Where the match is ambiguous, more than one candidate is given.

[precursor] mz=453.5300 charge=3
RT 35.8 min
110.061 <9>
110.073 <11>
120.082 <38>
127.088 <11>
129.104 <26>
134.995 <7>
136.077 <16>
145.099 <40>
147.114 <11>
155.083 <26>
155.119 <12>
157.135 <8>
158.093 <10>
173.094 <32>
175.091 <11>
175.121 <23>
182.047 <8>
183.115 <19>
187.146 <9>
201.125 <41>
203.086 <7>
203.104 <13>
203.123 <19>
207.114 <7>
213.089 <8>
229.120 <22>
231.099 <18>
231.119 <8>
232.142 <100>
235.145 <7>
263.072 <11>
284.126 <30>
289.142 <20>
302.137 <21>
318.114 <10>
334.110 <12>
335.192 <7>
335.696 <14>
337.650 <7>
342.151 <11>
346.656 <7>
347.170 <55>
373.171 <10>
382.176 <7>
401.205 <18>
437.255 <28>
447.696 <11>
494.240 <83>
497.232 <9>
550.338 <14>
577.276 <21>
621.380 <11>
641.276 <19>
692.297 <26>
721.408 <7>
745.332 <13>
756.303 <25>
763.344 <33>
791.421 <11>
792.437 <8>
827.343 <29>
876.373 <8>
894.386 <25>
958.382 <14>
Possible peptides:
- ATEVMADM[Oxidation]FDGR	near certain
Modified residues: oxidation on M8
Molecular formula: C55H87N15O21S2
Mass error: +2.9 ppm
Matched intensity: 68%
Protein: Testis-specific Y-encoded-like protein 6 (TSPYL6, Q8N831)
Position in protein: 32-43
Protein's organism: Homo sapiens
Measured neutral mass: 1357.568 Da
Residues the ladder does not order: A1-T2
Marked peaks:
110.061 <9> = none
110.073 <11> = none
120.082 <38> = imm F
127.088 <11> = none
129.104 <26> = none
134.995 <7> = none
136.077 <16> = none
145.099 <40> = a2
147.114 <11> = none
155.083 <26> = b2-H2O
155.119 <12> = none
157.135 <8> = none
158.093 <10> = y1-NH3
173.094 <32> = b2
175.091 <11> = int. MA-CO
175.121 <23> = y1
182.047 <8> = none
183.115 <19> = none
187.146 <9> = none
201.125 <41> = int. EV-CO
203.086 <7> = int. MA
203.104 <13> = int. TE-CO
203.123 <19> = int. VM-CO
207.114 <7> = none
213.089 <8> = int. TE-H2O
229.120 <22> = int. EV
231.099 <18> = int. TE
231.119 <8> = int. VM
232.142 <100> = y2
235.145 <7> = none
263.072 <11> = int. DM[Oxidation]
284.126 <30> = b3-H2O
289.142 <20> = none
302.137 <21> = b3
318.114 <10> = int. MAD
334.110 <12> = int. ADM[Oxidation]
335.192 <7> = none
335.696 <14> = none
337.650 <7> = none
342.151 <11> = none
346.656 <7> = none
347.170 <55> = y3
373.171 <10> = none
382.176 <7> = none
401.205 <18> = b4
437.255 <28> = none
447.696 <11> = none
494.240 <83> = y4
497.232 <9> = none
550.338 <14> = none
577.276 <21> = y5-CH4SO
621.380 <11> = none
641.276 <19> = y5
692.297 <26> = none
721.408 <7> = none
745.332 <13> = none
756.303 <25> = y6
763.344 <33> = y7-CH4SO
791.421 <11> = none
792.437 <8> = none
827.343 <29> = y7
876.373 <8> = none
894.386 <25> = y8-CH4SO
958.382 <14> = y8

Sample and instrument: The material is from Homo sapiens. Digestion enzyme: trypsin. These are HCD spectra.